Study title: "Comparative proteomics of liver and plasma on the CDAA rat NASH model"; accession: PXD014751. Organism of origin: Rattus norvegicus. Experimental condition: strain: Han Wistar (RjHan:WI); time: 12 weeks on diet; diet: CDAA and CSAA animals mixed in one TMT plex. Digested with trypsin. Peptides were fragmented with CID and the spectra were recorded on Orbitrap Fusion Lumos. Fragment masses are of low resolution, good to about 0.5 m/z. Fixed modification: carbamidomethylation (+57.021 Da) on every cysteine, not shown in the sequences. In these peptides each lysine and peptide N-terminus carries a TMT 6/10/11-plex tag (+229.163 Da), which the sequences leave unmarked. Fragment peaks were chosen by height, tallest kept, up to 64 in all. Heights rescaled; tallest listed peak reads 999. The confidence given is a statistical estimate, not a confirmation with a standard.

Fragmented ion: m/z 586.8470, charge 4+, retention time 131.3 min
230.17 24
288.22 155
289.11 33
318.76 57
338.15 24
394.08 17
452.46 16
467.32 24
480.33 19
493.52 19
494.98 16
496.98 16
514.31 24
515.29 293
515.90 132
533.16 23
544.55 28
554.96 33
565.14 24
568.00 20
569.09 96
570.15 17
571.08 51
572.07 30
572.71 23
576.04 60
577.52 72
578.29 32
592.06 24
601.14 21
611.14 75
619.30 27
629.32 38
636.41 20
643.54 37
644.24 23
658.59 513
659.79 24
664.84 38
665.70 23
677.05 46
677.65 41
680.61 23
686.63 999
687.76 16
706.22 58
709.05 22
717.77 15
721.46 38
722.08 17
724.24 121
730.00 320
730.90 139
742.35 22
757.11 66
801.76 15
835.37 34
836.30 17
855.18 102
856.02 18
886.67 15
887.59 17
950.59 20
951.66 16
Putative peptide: SYRPVAIALDTKGPEIR
Confidence: 99%
Next best: nothing close
Modified residues: only the fixed ones
Theoretical neutral mass: 2343.3680 Da
Precursor mass error: -3.9 ppm
Intensity explained: 54%
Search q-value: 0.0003
Source protein: Pyruvate kinase PKLR (Pklr, P12928)
Residues: 147-163
Species: Rattus norvegicus
Precursor neutral mass: 2343.359 Da
Specificity: one end was not made by the enzyme
Annotated peaks: y2 = 288.22, y4 = 514.31, y7^2 = 515.29, y11^2 = 721.46, y12^2 = 757.11, y14^2 = 855.18, b3 = 636.41, b8^2 = 544.55, b10^2 = 658.59, b11^2 = 709.05, b15^3 = 686.63, b16^3 = 724.24, b3-NH3 = 619.30